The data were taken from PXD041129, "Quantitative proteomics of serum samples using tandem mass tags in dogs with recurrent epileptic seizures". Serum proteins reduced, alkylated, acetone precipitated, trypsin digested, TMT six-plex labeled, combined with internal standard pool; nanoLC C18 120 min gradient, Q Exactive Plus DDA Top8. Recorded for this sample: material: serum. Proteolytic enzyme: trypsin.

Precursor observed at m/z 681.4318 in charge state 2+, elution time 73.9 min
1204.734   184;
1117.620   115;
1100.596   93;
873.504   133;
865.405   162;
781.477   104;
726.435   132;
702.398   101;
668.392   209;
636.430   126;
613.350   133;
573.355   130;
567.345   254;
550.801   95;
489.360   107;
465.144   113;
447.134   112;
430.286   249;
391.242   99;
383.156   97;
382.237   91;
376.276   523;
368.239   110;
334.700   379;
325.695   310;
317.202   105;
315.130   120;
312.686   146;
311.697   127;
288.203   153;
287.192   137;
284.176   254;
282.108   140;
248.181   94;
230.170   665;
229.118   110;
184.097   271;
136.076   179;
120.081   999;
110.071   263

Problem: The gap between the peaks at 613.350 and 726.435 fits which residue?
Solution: It works out to 113.085, which fits leucine or isoleucine (L/I) (residue mass 113.084).

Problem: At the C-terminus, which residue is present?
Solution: K, that is, lysine.

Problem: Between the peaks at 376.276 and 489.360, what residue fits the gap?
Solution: Between the peaks lies a gap of 113.084, matching leucine or isoleucine (L/I), for which the residue mass is 113.084.

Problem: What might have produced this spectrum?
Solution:
* (tmt)-GPTQLFIK(tmt) [near certain]

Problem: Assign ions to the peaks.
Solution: 120.081 (imm. F); 230.170 (intact tag); 287.192 (b1); 376.276 (y1); 489.360 (y2); 613.350 (b4); 636.430 (y3); 726.435 (b5); 873.504 (b6)

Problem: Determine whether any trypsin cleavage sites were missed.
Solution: The peptide contains none.

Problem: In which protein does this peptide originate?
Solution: Pregnancy zone protein-like (LOC611458, A0A8P0NTM6), residues 105 to 112 (shared; other genes: 9).

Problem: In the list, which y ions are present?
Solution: y1, y2 and y3.

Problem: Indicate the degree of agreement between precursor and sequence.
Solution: The theoretical value, m/z 681.4315, yields a relative error of +0.5 ppm.